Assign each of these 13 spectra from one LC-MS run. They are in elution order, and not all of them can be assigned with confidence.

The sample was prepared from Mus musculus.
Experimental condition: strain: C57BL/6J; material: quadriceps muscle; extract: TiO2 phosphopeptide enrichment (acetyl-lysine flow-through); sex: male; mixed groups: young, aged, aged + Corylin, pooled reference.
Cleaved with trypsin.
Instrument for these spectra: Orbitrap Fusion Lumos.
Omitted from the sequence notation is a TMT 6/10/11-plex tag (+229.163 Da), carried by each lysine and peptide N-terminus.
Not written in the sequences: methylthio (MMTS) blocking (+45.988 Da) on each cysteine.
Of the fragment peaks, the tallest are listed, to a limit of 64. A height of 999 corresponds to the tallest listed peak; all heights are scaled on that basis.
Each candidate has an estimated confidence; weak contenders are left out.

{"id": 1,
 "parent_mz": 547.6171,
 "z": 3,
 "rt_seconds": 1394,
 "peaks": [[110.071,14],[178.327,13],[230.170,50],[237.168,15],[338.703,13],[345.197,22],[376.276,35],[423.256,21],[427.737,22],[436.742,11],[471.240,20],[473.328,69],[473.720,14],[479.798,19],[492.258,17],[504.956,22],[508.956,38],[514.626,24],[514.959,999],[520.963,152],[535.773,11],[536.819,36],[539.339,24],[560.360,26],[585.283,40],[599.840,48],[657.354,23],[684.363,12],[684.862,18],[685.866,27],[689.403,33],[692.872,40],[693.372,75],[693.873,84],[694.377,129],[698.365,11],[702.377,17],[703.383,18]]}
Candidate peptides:
1. DGS(+79.97)NIRESPK: almost certain
Elemental formula: C60[13C]8H116N17[15N]2O25P
Matched intensity: 66%
Source protein: Titin (Ttn, A2ASS6)
Position in protein: 12943-12952
Measured neutral mass: 1639.829 Da
Assigned peaks: 230.17 cleaved tag, 237.17 y2^2, 345.20 b1, 376.28 y1, 423.26 y5^2, 427.74 b6-H3PO4^2, 471.24 b3-H3PO4, 473.33 y2, 479.80 y6^2, 492.26 b7-H3PO4^2, 514.96 p-H3PO4^3, 535.77 b8-H3PO4^2, 536.82 y7^2, 560.36 y3, 585.28 b4-H3PO4, 599.84 y9-H3PO4^2, 689.40 y4, 698.37 b5-H3PO4

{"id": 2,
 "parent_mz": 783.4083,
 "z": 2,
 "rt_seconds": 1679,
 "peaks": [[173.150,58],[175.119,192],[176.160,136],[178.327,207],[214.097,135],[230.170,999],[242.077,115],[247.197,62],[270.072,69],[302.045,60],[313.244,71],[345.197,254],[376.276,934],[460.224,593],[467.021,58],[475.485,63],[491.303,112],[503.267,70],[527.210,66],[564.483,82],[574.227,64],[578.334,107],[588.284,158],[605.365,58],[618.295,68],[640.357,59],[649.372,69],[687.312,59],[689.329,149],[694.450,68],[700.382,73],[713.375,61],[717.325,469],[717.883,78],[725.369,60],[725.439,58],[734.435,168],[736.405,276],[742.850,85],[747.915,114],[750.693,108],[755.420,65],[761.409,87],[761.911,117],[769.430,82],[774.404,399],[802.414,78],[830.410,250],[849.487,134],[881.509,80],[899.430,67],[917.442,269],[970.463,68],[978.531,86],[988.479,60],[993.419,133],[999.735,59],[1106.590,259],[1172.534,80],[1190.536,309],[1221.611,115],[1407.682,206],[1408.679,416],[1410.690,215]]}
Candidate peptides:
1. DDQEISASDK: almost certain
Elemental formula: C59[13C]8H110N14[15N]2O26
Matched intensity: 61%
Source protein: Titin (Ttn, A2ASS6)
Position in protein: 5599-5608
Measured neutral mass: 1564.802 Da
Assigned peaks: 230.17 cleaved tag, 345.20 b1, 376.28 y1, 460.22 b2, 491.30 y2, 578.33 y3, 588.28 b3, 649.37 y4, 689.33 a4, 717.33 b4, 736.41 y5, 774.40 p-H2O^2, 802.41 a5, 830.41 b5, 849.49 y6, 899.43 b6-H2O, 917.44 b6, 970.46 b7-H2O, 978.53 y7, 988.48 b7, 1106.59 y8, 1172.53 b9-H2O, 1190.54 b9, 1221.61 y9

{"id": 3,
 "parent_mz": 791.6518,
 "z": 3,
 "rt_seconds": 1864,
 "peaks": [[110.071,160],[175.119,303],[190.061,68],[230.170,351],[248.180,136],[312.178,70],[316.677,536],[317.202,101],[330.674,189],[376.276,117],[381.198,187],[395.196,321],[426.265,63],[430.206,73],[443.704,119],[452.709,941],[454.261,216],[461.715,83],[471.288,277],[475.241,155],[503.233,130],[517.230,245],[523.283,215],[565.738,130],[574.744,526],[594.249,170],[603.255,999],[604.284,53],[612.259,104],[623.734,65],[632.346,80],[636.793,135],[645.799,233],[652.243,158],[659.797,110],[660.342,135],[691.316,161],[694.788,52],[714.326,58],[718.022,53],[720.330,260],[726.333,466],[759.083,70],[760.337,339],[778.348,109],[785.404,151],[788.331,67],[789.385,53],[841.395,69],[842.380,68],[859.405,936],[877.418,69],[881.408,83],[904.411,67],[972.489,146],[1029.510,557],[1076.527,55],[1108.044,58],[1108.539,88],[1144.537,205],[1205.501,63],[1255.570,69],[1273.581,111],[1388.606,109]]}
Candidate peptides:
1. SHS(+79.97)HEDEDGIVS(+79.97)SEYHR: highly likely
Elemental formula: C89[13C]4H140N27[15N]O41P2
Matched intensity: 65%
Source protein: Histidine rich calcium binding protein (Hrc, G5E8J6)
Position in protein: 139-155
Measured neutral mass: 2371.934 Da
Assigned peaks: 110.07 imm(H), 175.12 y1, 230.17 cleaved tag, 312.18 y2, 317.20 b1, 330.67 b4-H3PO4^2, 395.20 b5-H3PO4^2, 426.27 a2, 430.21 y7-H3PO4^2, 452.71 b6-H3PO4^2, 454.26 b2, 475.24 y3, 517.23 b7-H3PO4^2, 523.28 b3-H3PO4, 574.74 b8-H3PO4^2, 603.26 b3-H2O, 604.28 y4, 623.73 b8^2, 652.24 b9^2, 659.80 b10-H3PO4^2, 660.34 b4-H3PO4, 691.32 y5, 760.34 y6-H3PO4, 789.39 b5-H3PO4, 859.41 y7-H3PO4, 904.41 b6-H3PO4, 972.49 y8-H3PO4, 1029.51 y9-H3PO4, 1144.54 y10-H3PO4, 1205.50 b9-H3PO4, 1273.58 y11-H3PO4, 1388.61 y12-H3PO4

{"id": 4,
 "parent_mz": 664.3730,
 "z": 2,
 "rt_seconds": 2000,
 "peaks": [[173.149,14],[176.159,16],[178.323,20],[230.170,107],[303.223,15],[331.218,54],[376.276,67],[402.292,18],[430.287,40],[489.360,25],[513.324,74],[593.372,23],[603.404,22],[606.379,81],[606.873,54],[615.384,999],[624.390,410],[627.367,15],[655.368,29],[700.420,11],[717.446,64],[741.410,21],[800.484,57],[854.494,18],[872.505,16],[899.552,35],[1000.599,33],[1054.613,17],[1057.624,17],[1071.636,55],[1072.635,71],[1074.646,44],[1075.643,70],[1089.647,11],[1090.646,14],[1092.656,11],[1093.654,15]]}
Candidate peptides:
1. TVT(+79.97)NNLK: almost certain
Elemental formula: C49[13C]8H101N12[15N]2O19P
Matched intensity: 63%
Source protein: Tropomyosin alpha-1 chain (Tpm1, P58771)
Position in protein: 199-205
Measured neutral mass: 1326.731 Da
Assigned peaks: 230.17 cleaved tag, 303.22 a1, 331.22 b1, 376.28 y1, 402.29 a2, 430.29 b2, 489.36 y2, 513.32 b3-H3PO4, 603.40 y3, 615.38 p-H3PO4^2, 627.37 b4-H3PO4, 655.37 p-H2O^2, 700.42 y4-NH3, 717.45 y4, 741.41 b5-H3PO4, 800.48 y5-H3PO4, 854.49 b6-H3PO4, 899.55 y6-H3PO4

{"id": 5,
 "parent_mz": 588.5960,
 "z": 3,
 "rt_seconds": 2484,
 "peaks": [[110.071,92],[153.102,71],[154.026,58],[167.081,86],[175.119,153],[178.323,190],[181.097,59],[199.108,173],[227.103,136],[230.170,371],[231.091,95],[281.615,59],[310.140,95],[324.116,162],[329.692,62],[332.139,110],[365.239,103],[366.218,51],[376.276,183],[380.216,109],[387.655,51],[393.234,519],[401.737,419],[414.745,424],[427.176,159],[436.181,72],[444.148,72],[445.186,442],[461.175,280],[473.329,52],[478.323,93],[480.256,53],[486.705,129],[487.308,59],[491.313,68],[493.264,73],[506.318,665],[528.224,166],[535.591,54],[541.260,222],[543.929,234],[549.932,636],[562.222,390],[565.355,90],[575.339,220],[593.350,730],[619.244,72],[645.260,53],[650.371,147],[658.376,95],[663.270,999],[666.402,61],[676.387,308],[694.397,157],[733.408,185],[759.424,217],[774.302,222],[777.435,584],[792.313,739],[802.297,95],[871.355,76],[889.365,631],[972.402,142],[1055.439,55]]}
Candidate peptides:
1. YLSTT(+79.97)PETTHCR: almost certain
Elemental formula: C68[13C]4H116N18[15N]O26PS2
Matched intensity: 67%
Source protein: Zinc finger and BTB domain-containing protein 20 (Zbtb20, Q8K0L9)
Position in protein: 301-312
Measured neutral mass: 1762.766 Da
Assigned peaks: 110.07 imm(H), 175.12 y1, 199.11 internal-PE-CO, 227.10 internal-PE, 230.17 cleaved tag, 231.09 y3^2, 281.62 y4^2, 324.12 y2, 332.14 y5^2, 365.24 a1, 387.66 y6-H2O^2, 393.23 b1, 436.18 y7-H2O^2, 444.15 y3-NH3, 445.19 y7^2, 461.18 y3, 478.32 a2, 486.71 y8-H3PO4^2, 506.32 b2, 562.22 y4, 565.36 a3, 575.34 b3-H2O, 593.35 b3, 645.26 y5-H2O, 663.27 y5, 666.40 a4, 676.39 b4-H2O, 694.40 b4, 774.30 y6-H2O, 777.44 b5-H3PO4, 792.31 y6, 871.36 y7-H2O, 889.37 y7, 972.40 y8-H3PO4

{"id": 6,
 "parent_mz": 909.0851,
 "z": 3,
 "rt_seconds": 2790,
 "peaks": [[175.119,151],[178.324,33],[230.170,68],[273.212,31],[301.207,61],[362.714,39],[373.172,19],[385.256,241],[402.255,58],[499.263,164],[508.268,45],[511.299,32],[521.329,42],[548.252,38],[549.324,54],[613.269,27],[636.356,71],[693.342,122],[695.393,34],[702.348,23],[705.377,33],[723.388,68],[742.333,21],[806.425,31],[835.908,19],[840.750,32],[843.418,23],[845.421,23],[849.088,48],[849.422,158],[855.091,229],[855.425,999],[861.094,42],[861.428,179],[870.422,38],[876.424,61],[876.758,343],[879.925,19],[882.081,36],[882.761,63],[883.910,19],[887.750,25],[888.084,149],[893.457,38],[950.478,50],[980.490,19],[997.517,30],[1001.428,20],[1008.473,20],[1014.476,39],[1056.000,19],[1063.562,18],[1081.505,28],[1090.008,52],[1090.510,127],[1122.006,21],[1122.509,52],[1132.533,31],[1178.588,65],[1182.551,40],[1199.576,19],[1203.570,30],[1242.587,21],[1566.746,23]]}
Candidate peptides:
1. ATFSSM(+15.99)SGLDSVSDSGEGRGS(+79.97)PLR: almost certain
Elemental formula: C105[13C]4H179N31[15N]O45PS
Matched intensity: 40%
Source protein: LIM domain only 7 (Lmo7, A0AAQ4VMW3)
Position in protein: 1000-1023
Measured neutral mass: 2724.233 Da
Assigned peaks: 175.12 y1, 230.17 cleaved tag, 273.21 a1, 301.21 b1, 362.71 y7-H3PO4^2, 373.17 internal-SGLD, 385.26 y3, 402.26 b2, 499.26 y10-H3PO4^2, 511.30 y5-H3PO4, 521.33 a3, 548.25 y10^2, 549.32 b3, 636.36 b4, 693.34 y14-H3PO4^2, 695.39 a5, 705.38 b5-H2O, 723.39 b5, 742.33 y14^2, 806.43 b6-CH4SO, 835.91 y17-H3PO4^2, 870.42 b6, 876.42 p-H3PO4^3, 887.75 p-CH4SO^3, 893.46 b7-CH4SO, 950.48 b8-CH4SO, 997.52 y10-H3PO4, 1014.48 b8, 1063.56 b9-CH4SO, 1122.01 b21-H3PO4^2, 1122.51 b21-H3PO4^2 isotope, 1178.59 b10-CH4SO, 1199.58 y12-H3PO4, 1242.59 b10, 1566.75 b14-CH4SO

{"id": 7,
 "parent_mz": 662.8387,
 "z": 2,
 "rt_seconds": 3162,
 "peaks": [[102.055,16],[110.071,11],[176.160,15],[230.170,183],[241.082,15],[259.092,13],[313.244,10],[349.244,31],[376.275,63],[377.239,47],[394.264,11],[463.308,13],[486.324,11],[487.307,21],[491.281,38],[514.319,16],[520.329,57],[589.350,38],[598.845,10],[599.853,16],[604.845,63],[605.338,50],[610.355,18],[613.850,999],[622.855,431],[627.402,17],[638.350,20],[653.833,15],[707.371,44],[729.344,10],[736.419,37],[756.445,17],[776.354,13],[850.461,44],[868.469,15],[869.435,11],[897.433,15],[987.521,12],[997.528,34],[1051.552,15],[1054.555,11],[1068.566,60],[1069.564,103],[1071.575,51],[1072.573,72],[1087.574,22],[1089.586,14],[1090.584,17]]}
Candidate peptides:
1. FNFS(+79.97)GSK: almost certain
Elemental formula: C52[13C]8H92N11[15N]2O18P
Matched intensity: 57%
Source protein: AHNAK nucleoprotein (Ahnak, E9Q616)
Position in protein: 3085-3091
Measured neutral mass: 1323.663 Da
Assigned peaks: 230.17 cleaved tag, 349.24 a1, 376.28 y1, 377.24 b1, 463.31 y2, 491.28 b2, 520.33 y3, 589.35 y4-H3PO4, 610.36 a3, 613.85 p-H3PO4^2, 638.35 b3, 653.83 p-H2O^2, 707.37 b4-H3PO4, 736.42 y5-H3PO4, 850.46 y6-H3PO4

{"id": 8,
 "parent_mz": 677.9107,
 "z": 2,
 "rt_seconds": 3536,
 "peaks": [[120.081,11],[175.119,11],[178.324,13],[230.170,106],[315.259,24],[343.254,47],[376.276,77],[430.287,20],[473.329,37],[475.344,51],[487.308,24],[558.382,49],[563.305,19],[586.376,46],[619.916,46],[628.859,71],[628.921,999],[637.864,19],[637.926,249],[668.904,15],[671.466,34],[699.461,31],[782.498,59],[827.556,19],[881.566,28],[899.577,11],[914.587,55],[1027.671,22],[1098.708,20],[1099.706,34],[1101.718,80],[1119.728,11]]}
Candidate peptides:
1. LSGVLT(+79.97)VK: almost certain
Elemental formula: C53[13C]8H110N11[15N]2O18P
Matched intensity: 72%
Source protein: Titin (Ttn, A2ASS6)
Position in protein: 19996-20003
Measured neutral mass: 1353.807 Da
Assigned peaks: 230.17 cleaved tag, 315.26 a1, 343.25 b1, 376.28 y1, 430.29 b2, 475.34 y2, 487.31 b3, 558.38 y3-H3PO4, 586.38 b4, 628.92 p-H3PO4^2, 668.90 p-H2O^2, 671.47 y4-H3PO4, 699.46 b5, 782.50 b6-H3PO4, 827.56 y6-H3PO4, 881.57 b7-H3PO4, 914.59 y7-H3PO4

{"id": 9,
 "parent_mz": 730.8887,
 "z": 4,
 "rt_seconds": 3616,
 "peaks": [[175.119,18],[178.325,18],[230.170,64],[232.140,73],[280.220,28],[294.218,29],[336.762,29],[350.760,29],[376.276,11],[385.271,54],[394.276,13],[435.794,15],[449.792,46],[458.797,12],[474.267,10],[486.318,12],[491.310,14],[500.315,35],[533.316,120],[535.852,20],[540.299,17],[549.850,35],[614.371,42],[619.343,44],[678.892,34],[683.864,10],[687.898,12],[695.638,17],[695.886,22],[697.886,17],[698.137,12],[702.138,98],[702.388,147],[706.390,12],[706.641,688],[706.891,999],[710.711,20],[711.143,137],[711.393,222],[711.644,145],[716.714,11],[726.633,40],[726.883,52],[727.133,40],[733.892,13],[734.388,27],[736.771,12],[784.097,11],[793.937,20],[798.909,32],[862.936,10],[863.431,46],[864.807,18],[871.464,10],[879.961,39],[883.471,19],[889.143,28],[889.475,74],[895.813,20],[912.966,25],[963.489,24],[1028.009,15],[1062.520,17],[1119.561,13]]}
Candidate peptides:
1. KLS(+79.97)ETVEETEGNSFKLEGR: highly likely
2. KLSET(+79.97)VEETEGNSFKLEGR: less likely
Elemental formula: C115[13C]12H210N28[15N]3O44P
Matched intensity: 20%
Source protein: Titin (Ttn, A2ASS6)
Position in protein: 9142-9160
Measured neutral mass: 2919.526 Da
Assigned peaks, assuming the first: 175.12 y1, 230.17 cleaved tag, 232.14 y2, 294.22 b1^2, 350.76 b2^2, 385.27 b3-H3PO4^2, 449.79 b4-H3PO4^2, 474.27 y4, 500.32 b5-H3PO4^2, 533.32 y7^2, 540.30 b5-H2O^2, 549.85 b6-H3PO4^2, 614.37 b7-H3PO4^2, 678.89 b8-H3PO4^2, 706.39 p-H3PO4^4, 726.63 p-NH3^4, 726.88 p-NH3^4 isotope, 727.13 p-NH3^4 2nd isotope, 733.89 y11^2, 793.94 b10-H3PO4^2, 862.94 y13^2

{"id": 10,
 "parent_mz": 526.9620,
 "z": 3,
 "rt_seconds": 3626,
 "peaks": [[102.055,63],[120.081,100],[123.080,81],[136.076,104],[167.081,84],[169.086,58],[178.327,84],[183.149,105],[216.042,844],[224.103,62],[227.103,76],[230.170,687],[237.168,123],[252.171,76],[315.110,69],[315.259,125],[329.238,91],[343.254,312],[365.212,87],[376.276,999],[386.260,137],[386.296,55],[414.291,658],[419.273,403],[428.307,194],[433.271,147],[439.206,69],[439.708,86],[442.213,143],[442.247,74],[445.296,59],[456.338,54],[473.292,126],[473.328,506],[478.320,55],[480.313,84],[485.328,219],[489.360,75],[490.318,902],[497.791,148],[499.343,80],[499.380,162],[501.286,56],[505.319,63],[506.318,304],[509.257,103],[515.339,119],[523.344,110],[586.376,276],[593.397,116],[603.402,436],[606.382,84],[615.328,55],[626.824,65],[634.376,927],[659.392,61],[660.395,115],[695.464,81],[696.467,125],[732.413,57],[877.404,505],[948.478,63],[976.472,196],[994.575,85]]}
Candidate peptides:
1. IYQY(+79.97)VINK: almost certain
Elemental formula: C66[13C]8H118N13[15N]2O20P
Matched intensity: 55%
Source protein: CTP synthase 1 (Ctps1, P70698)
Position in protein: 93-100
Measured neutral mass: 1577.864 Da
Assigned peaks: 136.08 imm(Y), 216.04 imm(Y(ph)), 230.17 cleaved tag, 315.26 a1, 343.25 b1, 376.28 y1, 473.29 y2-NH3, 478.32 a2, 490.32 y2, 506.32 b2, 586.38 y3-NH3, 603.40 y3, 606.38 a3, 634.38 b3, 877.40 b4, 948.48 a5, 976.47 b5

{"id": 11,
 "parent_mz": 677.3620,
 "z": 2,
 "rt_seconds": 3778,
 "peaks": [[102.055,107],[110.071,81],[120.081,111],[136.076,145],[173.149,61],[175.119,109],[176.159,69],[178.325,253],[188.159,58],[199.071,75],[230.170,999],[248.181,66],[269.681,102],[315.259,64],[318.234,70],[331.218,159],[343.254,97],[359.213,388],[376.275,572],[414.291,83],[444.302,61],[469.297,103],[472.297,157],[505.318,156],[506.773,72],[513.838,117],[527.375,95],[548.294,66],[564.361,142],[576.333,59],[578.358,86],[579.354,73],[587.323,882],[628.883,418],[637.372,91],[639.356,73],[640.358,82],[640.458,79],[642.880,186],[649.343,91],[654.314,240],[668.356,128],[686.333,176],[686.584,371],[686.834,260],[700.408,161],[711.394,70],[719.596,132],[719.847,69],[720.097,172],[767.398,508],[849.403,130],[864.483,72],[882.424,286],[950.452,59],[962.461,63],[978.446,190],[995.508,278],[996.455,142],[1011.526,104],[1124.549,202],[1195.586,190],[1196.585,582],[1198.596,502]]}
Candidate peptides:
1. ELDLCEK: almost certain
Elemental formula: C52[13C]8H102N10[15N]2O18S2
Matched intensity: 46%
Source protein: Titin (Ttn, A2ASS6)
Position in protein: 30876-30882
Measured neutral mass: 1352.709 Da
Assigned peaks: 102.06 imm(E), 230.17 cleaved tag, 331.22 a1, 359.21 b1, 376.28 y1, 444.30 a2, 472.30 b2, 505.32 y2, 587.32 b3, 654.31 y3, 668.36 p-H2O^2, 700.41 b4, 767.40 y4, 849.40 b5, 882.42 y5, 950.45 a6, 978.45 b6, 995.51 y6

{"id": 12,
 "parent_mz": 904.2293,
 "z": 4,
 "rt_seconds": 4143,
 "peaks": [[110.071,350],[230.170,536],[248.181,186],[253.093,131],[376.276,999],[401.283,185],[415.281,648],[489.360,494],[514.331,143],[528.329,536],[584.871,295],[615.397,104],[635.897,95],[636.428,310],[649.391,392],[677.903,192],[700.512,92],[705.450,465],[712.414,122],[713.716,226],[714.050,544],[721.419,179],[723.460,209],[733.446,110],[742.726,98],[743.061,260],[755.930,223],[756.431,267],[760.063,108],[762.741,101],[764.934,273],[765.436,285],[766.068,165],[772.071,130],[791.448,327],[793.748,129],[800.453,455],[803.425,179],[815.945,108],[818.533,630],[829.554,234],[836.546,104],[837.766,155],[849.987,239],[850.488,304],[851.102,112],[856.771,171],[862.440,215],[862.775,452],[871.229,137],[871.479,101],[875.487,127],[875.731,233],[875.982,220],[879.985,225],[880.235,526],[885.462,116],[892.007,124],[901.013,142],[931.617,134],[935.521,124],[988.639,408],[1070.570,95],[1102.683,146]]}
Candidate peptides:
1. KIEPELEGSSAVTSHDSSTNGLIS(+79.97)FIK: almost certain
Elemental formula: C147[13C]12H261N35[15N]3O54P
Matched intensity: 71%
Source protein: Glucose-6-phosphate isomerase (Gpi, P06745)
Position in protein: 524-550
Measured neutral mass: 3612.888 Da
Assigned peaks: 110.07 imm(H), 230.17 cleaved tag, 253.09 internal-HD, 376.28 y1, 415.28 b3^2, 489.36 y2, 528.33 b5^2, 584.87 b6^2, 636.43 y3, 649.39 b7^2, 677.90 b8^2, 700.51 b2, 705.45 y4-H3PO4, 712.41 b9-H2O^2, 713.72 b16^3, 714.05 b16^3 isotope, 721.42 b9^2, 742.73 b17^3, 755.93 b10-H2O^2, 756.43 b10-H2O^2 isotope, 764.93 b10^2, 765.44 b10^2 isotope, 791.45 b11-H2O^2, 800.45 b11^2, 803.43 y4, 818.53 y5-H3PO4, 829.55 b3, 849.99 b12^2, 850.49 b12^2 isotope, 862.44 b21^3, 862.78 b21^3 isotope, 931.62 y6-H3PO4, 935.52 b14-NH3^2, 988.64 y7-H3PO4, 1102.68 y8-H3PO4

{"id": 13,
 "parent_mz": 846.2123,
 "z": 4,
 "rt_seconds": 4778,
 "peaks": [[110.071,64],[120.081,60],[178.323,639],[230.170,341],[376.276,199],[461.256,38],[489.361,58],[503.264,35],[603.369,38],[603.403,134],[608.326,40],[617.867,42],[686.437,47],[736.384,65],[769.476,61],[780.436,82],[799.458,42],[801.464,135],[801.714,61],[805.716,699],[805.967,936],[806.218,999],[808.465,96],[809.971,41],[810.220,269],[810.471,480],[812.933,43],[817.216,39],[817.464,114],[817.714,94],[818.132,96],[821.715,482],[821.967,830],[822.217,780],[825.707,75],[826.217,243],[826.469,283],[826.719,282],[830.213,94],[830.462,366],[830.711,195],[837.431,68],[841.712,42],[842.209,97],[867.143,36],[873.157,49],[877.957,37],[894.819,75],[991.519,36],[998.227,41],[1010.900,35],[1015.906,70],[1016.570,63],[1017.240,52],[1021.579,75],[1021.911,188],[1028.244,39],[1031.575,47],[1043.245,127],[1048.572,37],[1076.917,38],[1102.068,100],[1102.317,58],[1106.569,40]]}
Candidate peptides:
1. GSSFQTVS(+79.97)ALFRENLNKLM(+15.99)TNLK: about even
2. GSSFQTVSALFRENLNKLM(+15.99)T(+79.97)NLK: about even
Source protein: Myosin-4 (Myh4, Q5SX39)
Position in protein: 645-667
Measured neutral mass: 3380.820 Da
Assigned peaks, assuming the first: 120.08 imm(F), 230.17 cleaved tag, 376.28 y1, 461.26 b3, 489.36 y2, 603.40 y3, 608.33 b4, 686.44 y4-H2O, 736.38 b5, 821.72 p-H3PO4^4, 821.97 p-H3PO4^4 isotope, 822.22 p-H3PO4^4 2nd isotope, 830.21 p-CH4SO^4, 837.43 b6, 841.71 p-H2O^4